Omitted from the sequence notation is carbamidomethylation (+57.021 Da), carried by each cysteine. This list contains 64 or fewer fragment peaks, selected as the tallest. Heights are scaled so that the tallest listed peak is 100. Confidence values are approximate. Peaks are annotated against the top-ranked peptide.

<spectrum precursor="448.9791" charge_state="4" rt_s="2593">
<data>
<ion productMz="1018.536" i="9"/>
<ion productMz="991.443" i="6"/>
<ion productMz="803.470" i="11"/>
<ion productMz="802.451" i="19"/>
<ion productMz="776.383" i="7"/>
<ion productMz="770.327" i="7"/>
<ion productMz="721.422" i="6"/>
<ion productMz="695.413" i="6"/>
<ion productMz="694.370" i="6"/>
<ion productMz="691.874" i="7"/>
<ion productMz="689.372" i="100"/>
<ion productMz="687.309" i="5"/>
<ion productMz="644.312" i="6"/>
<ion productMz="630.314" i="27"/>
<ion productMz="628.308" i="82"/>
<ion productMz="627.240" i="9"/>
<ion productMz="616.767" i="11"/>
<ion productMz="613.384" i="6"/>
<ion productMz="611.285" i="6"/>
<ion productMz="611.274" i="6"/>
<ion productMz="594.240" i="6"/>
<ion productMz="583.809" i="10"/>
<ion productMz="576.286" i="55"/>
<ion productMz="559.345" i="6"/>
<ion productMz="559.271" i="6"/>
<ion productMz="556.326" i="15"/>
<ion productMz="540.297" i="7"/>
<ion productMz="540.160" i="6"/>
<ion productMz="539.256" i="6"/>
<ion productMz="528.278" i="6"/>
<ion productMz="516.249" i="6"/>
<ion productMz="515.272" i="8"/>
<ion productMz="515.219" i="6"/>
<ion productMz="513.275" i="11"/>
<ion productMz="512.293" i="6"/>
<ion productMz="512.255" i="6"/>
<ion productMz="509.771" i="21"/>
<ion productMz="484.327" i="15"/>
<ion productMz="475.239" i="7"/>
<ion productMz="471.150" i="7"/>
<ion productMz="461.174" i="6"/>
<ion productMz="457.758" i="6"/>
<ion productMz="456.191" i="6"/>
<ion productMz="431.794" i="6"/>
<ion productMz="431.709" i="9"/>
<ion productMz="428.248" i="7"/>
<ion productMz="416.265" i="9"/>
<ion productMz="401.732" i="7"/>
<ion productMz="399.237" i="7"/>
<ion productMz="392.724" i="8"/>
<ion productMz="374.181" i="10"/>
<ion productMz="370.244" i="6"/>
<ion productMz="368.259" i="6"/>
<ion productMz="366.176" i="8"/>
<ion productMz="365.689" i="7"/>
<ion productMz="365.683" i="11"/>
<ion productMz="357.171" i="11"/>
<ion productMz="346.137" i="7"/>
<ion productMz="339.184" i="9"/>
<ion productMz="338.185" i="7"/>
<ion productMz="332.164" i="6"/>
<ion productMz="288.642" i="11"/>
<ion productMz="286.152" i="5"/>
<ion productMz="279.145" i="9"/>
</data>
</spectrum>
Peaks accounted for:
286.152  int. RE
338.185  y2
392.724  y6-18^2
399.237  b3
401.732  y6^2
431.709  b7^2
475.239  y3
509.771  y8^2
513.275  b4
515.219  int. REND
559.271  y4-17
576.286  y4
611.274  b5-17
628.308  b5
689.372  y5
802.451  y6
991.443  b8
1018.536  y8
Match: LRENDFSEIITHYR 0.99
Mods: none; Chemical formula: C79H121N23O25; Theoretical neutral mass: 1791.8904 Da; Mass error: -1.7 ppm; Cleavages seen: 10 of 13; Protein: ABC transporter ATP-binding protein (NEF87_000986, A0ABY6HQ73); Position in protein: 4-17; Precursor neutral mass: 1791.887 Da

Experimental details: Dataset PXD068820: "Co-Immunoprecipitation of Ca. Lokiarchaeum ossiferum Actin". The sample originates from Candidatus Lokiarchaeum ossiferum. Cleaved with trypsin. Spectra were acquired on timsTOF HT.